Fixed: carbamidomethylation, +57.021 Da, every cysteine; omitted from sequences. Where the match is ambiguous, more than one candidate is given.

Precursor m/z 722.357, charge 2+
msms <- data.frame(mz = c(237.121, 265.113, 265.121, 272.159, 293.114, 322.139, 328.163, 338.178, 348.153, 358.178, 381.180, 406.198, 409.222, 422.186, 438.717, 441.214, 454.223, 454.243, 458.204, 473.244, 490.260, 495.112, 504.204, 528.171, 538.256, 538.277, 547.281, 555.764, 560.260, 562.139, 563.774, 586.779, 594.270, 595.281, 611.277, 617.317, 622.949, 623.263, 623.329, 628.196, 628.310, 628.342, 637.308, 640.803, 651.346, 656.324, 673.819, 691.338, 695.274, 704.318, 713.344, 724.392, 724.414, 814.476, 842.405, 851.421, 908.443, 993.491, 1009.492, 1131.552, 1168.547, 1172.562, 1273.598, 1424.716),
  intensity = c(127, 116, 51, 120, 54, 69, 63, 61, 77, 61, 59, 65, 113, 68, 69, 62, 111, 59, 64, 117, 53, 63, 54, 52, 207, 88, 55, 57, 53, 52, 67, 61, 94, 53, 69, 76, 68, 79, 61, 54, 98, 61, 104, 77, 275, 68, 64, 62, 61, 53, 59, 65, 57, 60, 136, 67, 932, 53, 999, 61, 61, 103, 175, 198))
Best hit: GLTYTGEALEYAR
Confidence: confident
PTMs: none
Formula: C64H98N16O22
Monoisotopic mass: 1442.7042 Da
Cleavages seen: 8 of 12
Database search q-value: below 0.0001
What each peak is: 272.159 b(3), 293.114 internal EY, 322.139 internal YTG, 406.198 internal LEY, 409.222 y(3), 538.256 y(4), 586.779 y(10)++, 637.308 y(11)++, 651.346 y(5), 704.318 b(7)-H2O, 713.344 prec-H2O++, 851.421 y(7), 908.443 y(8), 1009.492 y(9), 1172.562 y(10), 1273.598 y(11)

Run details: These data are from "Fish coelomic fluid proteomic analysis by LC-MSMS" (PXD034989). The protease used was trypsin. For these measurements the instrument was timsTOF Pro.